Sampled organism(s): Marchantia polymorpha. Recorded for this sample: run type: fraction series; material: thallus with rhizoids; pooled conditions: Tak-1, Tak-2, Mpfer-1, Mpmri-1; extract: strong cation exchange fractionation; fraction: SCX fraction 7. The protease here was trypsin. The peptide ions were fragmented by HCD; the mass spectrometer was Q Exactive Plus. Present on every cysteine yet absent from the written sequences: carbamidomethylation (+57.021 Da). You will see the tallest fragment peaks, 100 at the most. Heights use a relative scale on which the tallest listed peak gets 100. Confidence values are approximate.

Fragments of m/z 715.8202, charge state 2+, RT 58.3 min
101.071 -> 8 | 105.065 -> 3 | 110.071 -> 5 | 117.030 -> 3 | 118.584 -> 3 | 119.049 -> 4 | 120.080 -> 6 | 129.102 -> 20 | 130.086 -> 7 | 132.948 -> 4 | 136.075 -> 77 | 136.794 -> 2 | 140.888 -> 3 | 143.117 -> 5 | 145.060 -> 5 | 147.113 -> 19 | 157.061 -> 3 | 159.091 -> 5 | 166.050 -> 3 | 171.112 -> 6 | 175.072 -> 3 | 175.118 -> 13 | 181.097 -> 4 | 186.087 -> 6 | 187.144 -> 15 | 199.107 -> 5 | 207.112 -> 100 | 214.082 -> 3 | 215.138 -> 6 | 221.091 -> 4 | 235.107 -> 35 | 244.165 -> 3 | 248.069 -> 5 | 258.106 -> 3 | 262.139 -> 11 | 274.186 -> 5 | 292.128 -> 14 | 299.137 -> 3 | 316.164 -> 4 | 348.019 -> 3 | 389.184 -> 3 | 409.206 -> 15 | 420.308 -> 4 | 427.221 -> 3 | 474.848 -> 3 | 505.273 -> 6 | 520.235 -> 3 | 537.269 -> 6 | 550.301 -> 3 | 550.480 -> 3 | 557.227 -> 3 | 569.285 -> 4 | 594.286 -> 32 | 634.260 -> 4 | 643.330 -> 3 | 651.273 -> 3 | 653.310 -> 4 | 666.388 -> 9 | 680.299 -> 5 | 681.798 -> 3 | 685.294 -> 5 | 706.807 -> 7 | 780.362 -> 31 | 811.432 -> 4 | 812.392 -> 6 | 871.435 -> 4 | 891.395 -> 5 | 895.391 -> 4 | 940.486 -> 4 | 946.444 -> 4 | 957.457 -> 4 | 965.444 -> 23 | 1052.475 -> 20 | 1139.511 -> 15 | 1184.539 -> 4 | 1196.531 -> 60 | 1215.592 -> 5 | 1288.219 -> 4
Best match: AYGSSGQWGQFDK (99%)
Modifications: none
Molecular formula: C64H87N17O21
Theoretical neutral mass: 1429.6262 Da
Precursor mass error: -0.3 ppm
Share of listed intensity explained: 72%
Backbone bonds with an ion: 11 of 12
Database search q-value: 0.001
Measured neutral mass: 1429.626 Da
Specificity: one end was not made by the enzyme
Order not shown by the fragments: G6-Q7
Explained peaks:
- 207.112: a2+
- 136.075: imm. Y
- 1196.531: y11+
- 235.107: b2+
- 594.286: y5+
- 780.362: y6+
- 965.444: y8+
- 1052.475: y9+
- 129.102: y1-H2O+
- 147.113: y1+
- 409.206: y3+
- 1139.511: y10+
- 292.128: b3+
- 262.139: y2+
- 101.071: imm. Q
- 706.807: precursor-H2O++
- 130.086: y1-NH3+
- 537.269: y4+
- 120.080: imm. F
- 186.087: internal GQ
- 145.060: internal GS
- 159.091: imm. W
- 891.395: y7-NH3+
- 680.299: y12++
- 221.091: internal YG
- 651.273: b7+
- 520.235: y4-NH3+
- 175.072: internal SS
- 157.061: internal SS-H2O